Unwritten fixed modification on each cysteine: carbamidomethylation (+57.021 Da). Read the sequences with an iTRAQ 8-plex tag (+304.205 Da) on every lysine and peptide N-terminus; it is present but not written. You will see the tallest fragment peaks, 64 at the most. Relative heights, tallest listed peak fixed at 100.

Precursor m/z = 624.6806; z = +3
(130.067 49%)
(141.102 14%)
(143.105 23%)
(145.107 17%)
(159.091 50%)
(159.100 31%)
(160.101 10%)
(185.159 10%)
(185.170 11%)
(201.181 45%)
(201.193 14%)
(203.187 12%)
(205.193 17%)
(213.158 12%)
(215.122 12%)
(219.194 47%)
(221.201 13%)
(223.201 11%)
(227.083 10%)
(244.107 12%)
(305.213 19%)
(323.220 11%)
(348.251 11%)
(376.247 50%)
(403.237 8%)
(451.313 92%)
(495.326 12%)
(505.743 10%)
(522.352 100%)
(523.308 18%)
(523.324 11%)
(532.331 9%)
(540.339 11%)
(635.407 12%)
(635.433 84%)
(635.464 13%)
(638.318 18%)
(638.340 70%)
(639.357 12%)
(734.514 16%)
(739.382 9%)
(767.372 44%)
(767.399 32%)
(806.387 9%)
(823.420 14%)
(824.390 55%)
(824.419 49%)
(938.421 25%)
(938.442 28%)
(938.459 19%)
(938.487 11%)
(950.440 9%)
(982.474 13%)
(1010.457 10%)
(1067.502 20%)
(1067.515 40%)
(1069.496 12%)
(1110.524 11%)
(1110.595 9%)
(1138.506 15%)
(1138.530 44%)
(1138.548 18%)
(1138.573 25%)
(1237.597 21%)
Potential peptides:
1. AFDEGWGAVIAK	99%
Modified residues: only the fixed ones; Formula: C73[13C]14H134N20[15N]2O23; Calculated monoisotopic mass: 1871.0403 Da; Precursor mass error: -10.8 ppm; Intensity explained: 46%; Bond coverage: 10 of 11
Peak annotations: y2 = 522.35 | y1 = 451.31 | y3 = 635.43 | b3 = 638.34 | imm(W) = 159.09 | b1 = 376.25 | b5 = 824.42 | b7 = 1067.52 | b4 = 767.40 | b9 = 1237.60 | cleaved tag = 305.21 | b8 = 1138.55 | y4 = 734.51 | int. GW = 244.11 | int. VI = 213.16 | a2 = 495.33 | b2 = 523.32 | a1 = 348.25 | b5-H2O = 806.39

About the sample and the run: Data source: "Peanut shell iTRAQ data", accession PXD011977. The specimen is from Arachis hypogaea. Experimental condition: run type: fraction series; material: shell; extract: high-pH reversed-phase peptide fraction; itraq channels: mixed treatment conditions. Digestion: trypsin. Note that the instrument was TripleTOF 5600.